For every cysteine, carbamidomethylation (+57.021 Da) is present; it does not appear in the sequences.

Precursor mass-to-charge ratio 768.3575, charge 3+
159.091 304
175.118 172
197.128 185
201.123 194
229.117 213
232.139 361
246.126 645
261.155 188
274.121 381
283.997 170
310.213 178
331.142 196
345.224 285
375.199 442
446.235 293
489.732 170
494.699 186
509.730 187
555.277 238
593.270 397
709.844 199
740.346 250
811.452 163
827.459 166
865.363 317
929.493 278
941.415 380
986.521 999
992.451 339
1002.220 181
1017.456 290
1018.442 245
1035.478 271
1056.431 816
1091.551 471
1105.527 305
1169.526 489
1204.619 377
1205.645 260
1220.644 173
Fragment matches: 261.16 = y2 +NK, 375.20 = y3 +N, 446.24 = y4 +A, 593.27 = y5 +M[Oxidation], 740.35 = y6 +F, 941.42 = y8 +SN, 1056.43 = y9 +D, 1169.53 = y10 +L, 274.12 = b2 +CL, 331.14 = b3 +G, 865.36 = b7, 1035.48 = b9 +LG, 992.45 = y9-CH4SO, 1105.53 = y10-CH4SO, 1017.46 = b9-H2O, 1018.44 = b9-NH3, 246.13 = a2, 201.12 = internal LD-CO, 229.12 = internal LD, 159.09 = W immonium
Candidate: CLGSWFNLGVLDSNFM[Oxidation]ANNK
Estimated confidence: confident
Alternatives: n/a
Calculated mass: 2302.0511 Da; Protein match: Transportin-3 (TNPO3, Q9Y5L0); Protein positions: 204-223; Neutral mass: 2302.051 Da

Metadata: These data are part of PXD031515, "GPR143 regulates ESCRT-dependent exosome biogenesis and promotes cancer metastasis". The material is from Homo sapiens. Analysis was carried out on Q Exactive.